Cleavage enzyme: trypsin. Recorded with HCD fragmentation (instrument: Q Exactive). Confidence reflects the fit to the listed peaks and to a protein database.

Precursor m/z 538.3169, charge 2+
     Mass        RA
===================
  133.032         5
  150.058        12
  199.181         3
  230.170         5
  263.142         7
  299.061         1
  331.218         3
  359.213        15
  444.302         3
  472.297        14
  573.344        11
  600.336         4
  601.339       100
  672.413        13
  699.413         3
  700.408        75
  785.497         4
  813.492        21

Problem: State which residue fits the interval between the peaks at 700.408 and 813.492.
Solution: The peaks are 113.084 apart, matching leucine or isoleucine (L/I) with residue mass 113.084.

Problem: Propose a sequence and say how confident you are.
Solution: (tmt)-ELEVLLM
Match probability: 0.99

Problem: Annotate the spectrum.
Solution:
mz,ion
150.06,y1+
230.17,tag ion
263.14,y2+
331.22,a1+
359.21,b1+
444.30,a2+
472.30,b2+
573.34,a3+
601.34,b3+
672.41,a4+
699.41,y6-H2O+
700.41,b4+
785.50,a5+
813.49,b5+